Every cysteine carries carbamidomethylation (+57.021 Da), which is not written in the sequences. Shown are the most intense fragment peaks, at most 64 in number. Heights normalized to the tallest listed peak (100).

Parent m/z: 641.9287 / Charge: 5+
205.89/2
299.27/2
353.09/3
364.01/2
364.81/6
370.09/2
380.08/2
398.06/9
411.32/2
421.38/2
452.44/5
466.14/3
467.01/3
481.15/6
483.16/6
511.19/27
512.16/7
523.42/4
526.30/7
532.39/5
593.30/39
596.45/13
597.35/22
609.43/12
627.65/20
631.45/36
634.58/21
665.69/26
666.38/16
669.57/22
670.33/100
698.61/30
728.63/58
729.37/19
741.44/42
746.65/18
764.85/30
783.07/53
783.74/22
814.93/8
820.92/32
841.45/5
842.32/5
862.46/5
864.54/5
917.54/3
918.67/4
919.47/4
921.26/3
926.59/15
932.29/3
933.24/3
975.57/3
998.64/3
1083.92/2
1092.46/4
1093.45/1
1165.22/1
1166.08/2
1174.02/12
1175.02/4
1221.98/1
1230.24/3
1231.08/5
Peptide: EDGNILGHK[+4.0251]LEYNYNSHNVYIMADK[+4.0251]QK[+4.0251] (confidence 90%)
Modifications: a SILAC label on K9, a SILAC label on K25 and a SILAC label on K27; Precursor error: +0.6 ppm; Bond coverage: 8 of 26; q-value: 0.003; Protein: Green fluorescent protein (GFP, P42212); Taxon: Aequorea victoria; Precursor neutral mass: 3204.607 Da
Ions assigned: 299.27 y5^2 | 364.81 y6^2 | 398.06 b4-18 | 411.32 y3 | 421.38 y7^2 | 511.19 b5-18 | 526.30 y4 | 597.35 y5 | 609.43 y10^2 | 666.38 y16^3 | 728.63 y6 | 841.45 y7 | 926.59 b16^2 | 998.64 y16^2 | 1174.02 b20-18^2

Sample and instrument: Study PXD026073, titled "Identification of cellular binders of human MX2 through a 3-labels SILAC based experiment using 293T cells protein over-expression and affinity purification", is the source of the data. Sample source (organism): Homo sapiens. Proteins were proteolysed with trypsin. Mass spectrometer used: LTQ Orbitrap Velos. Low-resolution MS/MS; allow 0.5 m/z on fragment masses.